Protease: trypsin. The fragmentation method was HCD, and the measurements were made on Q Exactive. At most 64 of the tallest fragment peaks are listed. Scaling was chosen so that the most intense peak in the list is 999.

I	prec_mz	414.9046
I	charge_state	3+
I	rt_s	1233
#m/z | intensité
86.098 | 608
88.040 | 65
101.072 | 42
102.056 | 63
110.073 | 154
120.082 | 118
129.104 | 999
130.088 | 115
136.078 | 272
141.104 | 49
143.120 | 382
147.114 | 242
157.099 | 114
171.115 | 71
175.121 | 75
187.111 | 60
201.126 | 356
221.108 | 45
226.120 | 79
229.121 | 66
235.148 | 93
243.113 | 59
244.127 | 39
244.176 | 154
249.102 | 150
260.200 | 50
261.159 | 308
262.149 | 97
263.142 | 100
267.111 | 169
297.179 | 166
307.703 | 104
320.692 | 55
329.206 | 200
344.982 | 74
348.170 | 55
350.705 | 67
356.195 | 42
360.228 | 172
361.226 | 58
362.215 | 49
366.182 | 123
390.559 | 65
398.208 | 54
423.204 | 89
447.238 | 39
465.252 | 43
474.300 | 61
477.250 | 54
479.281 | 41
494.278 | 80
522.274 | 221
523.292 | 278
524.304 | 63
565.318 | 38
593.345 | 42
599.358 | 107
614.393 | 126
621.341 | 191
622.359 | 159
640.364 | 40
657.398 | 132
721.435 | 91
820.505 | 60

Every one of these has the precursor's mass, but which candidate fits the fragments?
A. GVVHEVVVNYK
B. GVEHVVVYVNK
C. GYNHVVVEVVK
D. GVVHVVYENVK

Answer B: GVEHVVVYVNK. Count of matched b and y ions: 9 for A, 14 for B, 3 for C and 4 for D.

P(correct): 99%
What each peak is: Imm-E = 102.06, Imm-H = 110.07, a2 = 129.10, y1-NH3 = 130.09, Imm-Y = 136.08, y1 = 147.11, b2 = 157.10, internal VE-CO = 201.13, internal VE = 229.12, internal VY-CO = 235.15, y2-NH3 = 244.13, internal EH-H2O = 249.10, y2 = 261.16, y4^2 = 262.15, internal VY = 263.14, internal EH = 267.11, internal VEH-H2O = 348.17, y3 = 360.23, y6^2 = 361.23, internal VEH = 366.18, b4 = 423.20, internal VEHV = 465.25, y8^2 = 479.28, a5 = 494.28, b5 = 522.27, y4 = 523.29, y10^2 = 593.35, b6 = 621.34, y5 = 622.36, y6 = 721.44, y7 = 820.51